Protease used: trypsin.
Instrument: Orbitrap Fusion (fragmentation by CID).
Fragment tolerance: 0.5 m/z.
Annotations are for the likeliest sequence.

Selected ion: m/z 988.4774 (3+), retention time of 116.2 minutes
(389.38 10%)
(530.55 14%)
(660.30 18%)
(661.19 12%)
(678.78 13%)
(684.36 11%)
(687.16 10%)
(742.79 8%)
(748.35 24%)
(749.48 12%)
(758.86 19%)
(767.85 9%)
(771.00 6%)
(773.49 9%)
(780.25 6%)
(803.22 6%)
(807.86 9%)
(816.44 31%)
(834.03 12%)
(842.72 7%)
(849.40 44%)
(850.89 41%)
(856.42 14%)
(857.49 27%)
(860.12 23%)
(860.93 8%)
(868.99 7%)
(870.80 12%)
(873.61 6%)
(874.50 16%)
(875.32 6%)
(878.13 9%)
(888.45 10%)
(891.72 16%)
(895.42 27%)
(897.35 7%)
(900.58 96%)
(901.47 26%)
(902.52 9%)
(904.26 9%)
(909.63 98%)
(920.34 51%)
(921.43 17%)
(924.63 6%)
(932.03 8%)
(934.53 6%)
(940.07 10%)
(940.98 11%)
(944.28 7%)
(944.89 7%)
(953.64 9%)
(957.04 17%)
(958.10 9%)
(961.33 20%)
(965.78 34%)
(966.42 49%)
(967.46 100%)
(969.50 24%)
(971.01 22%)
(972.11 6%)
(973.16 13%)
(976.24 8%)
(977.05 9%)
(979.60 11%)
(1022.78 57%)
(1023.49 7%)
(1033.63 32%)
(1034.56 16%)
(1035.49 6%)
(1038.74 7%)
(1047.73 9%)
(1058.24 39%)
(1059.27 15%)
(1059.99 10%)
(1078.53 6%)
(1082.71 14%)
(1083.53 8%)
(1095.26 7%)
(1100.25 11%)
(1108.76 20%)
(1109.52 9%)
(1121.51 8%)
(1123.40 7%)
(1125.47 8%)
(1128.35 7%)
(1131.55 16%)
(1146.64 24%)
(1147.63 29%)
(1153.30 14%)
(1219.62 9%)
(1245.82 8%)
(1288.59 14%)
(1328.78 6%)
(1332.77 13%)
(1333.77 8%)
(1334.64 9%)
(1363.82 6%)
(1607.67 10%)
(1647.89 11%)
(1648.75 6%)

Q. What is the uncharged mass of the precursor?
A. 2962.410 Da, i.e. (m/z − 1.00728) × 3.

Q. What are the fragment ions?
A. [(389.38, "y3"), (748.35, "y6"), (849.40, "y7"), (920.34, "y8"), (1033.63, "y9"), (1146.64, "y10"), (1245.82, "y11"), (1332.77, "y12"), (1607.67, "y14"), (660.30, "b4"), (874.50, "b6"), (1219.62, "b9"), (678.78, "b10²⁺"), (758.86, "b11²⁺"), (816.44, "b12²⁺"), (860.12, "b13²⁺"), (909.63, "b14²⁺"), (966.42, "b15²⁺"), (1022.78, "b16²⁺"), (1058.24, "b17²⁺"), (1108.76, "b18²⁺"), (979.60, "y17-H2O²⁺"), (856.42, "b6-H2O"), (850.89, "b13-H2O²⁺"), (900.58, "b14-H2O²⁺"), (957.04, "b15-H2O²⁺"), (749.48, "y6+i"), (875.32, "b6+i"), (921.43, "y8+i"), (1034.56, "y9+i"), (1333.77, "y12+i")]

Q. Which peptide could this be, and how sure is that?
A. [+229.1629]-DLSDTINAC[+57.0215]HC[+57.0215]DSVIIATPM[+15.9949]DLTR
Posterior probability: 99%

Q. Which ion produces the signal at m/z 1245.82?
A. That's y11 at m/z 1245.82, in other words the last 11 residues (VIIATPMDLTR), charge 1+.

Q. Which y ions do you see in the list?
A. y3, y6, y7, y8, y9, y10, y11, y12 and y14.

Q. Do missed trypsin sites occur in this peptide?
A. None were missed.